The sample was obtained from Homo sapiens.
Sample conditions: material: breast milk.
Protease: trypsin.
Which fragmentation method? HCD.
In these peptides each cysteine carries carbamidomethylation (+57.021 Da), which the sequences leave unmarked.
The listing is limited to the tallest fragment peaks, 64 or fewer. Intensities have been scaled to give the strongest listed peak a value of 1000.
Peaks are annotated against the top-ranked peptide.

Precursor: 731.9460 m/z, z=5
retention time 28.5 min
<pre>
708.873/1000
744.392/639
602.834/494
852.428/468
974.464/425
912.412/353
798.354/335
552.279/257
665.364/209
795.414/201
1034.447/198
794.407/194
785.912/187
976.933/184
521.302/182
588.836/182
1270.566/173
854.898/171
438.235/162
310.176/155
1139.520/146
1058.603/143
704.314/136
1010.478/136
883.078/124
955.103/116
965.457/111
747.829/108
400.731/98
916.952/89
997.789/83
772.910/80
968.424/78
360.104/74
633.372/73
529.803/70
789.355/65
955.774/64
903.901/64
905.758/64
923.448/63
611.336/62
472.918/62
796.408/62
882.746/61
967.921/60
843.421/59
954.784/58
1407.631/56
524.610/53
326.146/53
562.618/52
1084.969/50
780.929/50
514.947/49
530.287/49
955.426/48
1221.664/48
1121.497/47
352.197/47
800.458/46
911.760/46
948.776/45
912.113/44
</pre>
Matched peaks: y2 (310.176) | y4 (438.235) | y5 (552.279) | y6 (665.364) | y7 (794.407) | y8 (923.448) | y9 (1010.478) | y10 (1139.520) | y11 (1270.566) | y12 (1407.631) | y12²⁺ (704.314) | y13²⁺ (747.829) | y14²⁺ (798.354) | y15²⁺ (854.898) | y16²⁺ (912.412) | y17²⁺ (976.933) | y18²⁺ (1034.447) | y19²⁺ (1084.969) | b6 (800.458) | b6²⁺ (400.731) | b8²⁺ (521.302) | b9²⁺ (602.834) | b11²⁺ (708.873) | b11³⁺ (472.918) | b12²⁺ (744.392) | b14²⁺ (852.428) | b15²⁺ (916.952) | b16²⁺ (974.464) | b22³⁺ (882.746) | b23³⁺ (911.760) | b25³⁺ (997.789) | y14-H2O²⁺ (789.355) | y16-NH3²⁺ (903.901) | y17-H2O²⁺ (967.921) | y17-NH3²⁺ (968.424) | b13-H2O²⁺ (785.912) | b14-H2O²⁺ (843.421) | b16-H2O²⁺ (965.457) | internal TSH (326.146) | internal DED (360.104) | b22³⁺ M+1 (883.078)
Putative peptide: KFRRPDIQYPDATDEDITSHMESEELNGAYK [confident, 99%]
Modified residues: none
Precursor error: +1.1 ppm
Matched intensity: 82%
Organism: Homo sapiens
Stretches of unproven order: K1-D6, I7-Q8, P10-D11, G28-A29, Y30-K31